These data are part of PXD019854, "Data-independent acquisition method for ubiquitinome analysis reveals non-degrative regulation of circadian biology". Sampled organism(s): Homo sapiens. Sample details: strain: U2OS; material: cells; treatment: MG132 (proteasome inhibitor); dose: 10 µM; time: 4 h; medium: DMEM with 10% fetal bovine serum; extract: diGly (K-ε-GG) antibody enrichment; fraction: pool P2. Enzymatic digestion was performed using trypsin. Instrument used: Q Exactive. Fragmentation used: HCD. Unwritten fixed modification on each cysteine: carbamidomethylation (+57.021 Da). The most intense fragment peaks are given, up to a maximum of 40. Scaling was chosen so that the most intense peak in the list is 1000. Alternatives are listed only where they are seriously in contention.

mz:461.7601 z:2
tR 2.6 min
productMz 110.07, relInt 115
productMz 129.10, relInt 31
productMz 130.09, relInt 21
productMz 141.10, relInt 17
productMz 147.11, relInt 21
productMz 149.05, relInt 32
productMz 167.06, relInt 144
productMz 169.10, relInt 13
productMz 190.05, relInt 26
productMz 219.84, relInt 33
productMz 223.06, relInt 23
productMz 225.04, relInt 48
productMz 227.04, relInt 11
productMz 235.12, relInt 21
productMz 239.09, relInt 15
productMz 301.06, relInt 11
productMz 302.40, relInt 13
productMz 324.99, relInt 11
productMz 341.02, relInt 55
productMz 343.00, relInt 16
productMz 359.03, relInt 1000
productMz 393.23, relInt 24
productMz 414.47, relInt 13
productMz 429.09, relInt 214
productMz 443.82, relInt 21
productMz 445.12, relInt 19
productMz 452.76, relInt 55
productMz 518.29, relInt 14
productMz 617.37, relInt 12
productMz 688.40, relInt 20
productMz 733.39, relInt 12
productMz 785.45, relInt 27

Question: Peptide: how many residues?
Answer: 7 residues long.

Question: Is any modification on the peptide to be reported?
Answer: The answer is yes: a diglycine remnant of ubiquitin on K5.

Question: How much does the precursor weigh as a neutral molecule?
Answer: Multiplying (m/z − 1.00728) by 2 gives a neutral mass of 921.506 Da.

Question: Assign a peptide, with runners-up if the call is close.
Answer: HPAVK(gg)EK - confident, 99%

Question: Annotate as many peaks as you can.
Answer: 110.07 (immonium H); 452.76 (p-H2O++); 129.10 (y1-H2O); 785.45 (y6); 393.23 (y6++); 130.09 (y1-NH3); 235.12 (b2); 147.11 (y1); 688.40 (y5); 518.29 (y3); 617.37 (y4)

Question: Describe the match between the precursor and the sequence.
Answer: Error in ppm: +2.6 (calculated m/z 461.7589).

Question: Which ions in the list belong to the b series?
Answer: b2.

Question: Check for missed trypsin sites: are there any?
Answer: No.